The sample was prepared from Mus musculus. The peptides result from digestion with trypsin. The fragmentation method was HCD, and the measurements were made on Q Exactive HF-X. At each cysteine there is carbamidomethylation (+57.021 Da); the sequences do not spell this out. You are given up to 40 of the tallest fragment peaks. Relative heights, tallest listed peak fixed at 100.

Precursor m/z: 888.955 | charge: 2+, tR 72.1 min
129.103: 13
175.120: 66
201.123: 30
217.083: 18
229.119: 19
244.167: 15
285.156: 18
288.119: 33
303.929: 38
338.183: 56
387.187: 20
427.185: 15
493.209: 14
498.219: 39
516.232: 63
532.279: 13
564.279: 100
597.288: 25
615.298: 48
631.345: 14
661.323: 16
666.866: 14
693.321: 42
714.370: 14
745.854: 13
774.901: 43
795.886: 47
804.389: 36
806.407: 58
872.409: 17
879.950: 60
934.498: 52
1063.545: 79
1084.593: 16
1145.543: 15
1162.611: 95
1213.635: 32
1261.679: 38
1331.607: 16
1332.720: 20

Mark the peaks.
y1 +R (175.120), y2 +Y (338.183), y4 +PE (564.279), y5 +E (693.321), y6 +L (806.407), y7 +K (934.498), y8 +E (1063.545), y8++ (532.279), y9 +V (1162.611), y10 +V (1261.679), y10++ (631.345), y11 +A (1332.720), y11++ (666.866), y13++ +SE (774.901), b2 +EV (229.119), b5 +SEA (516.232), b6 +V (615.298), b7 +V (714.370), b10 +EKL (1084.593), b11 +E (1213.635), b4-H2O (427.185), b5-H2O (498.219), b6-H2O (597.288), a2 (201.123), precursor-H2O++ (879.950), internal SE (217.083), internal SEA (288.119), internal VSEA (387.187)

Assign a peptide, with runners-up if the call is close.
* EVSEAVVEKLEPEYR - almost certain

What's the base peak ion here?
m/z 564.279: y4, the last 4 residues (PEYR), charge 1+.

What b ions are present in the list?
b2, b5, b6, b7, b10 and b11.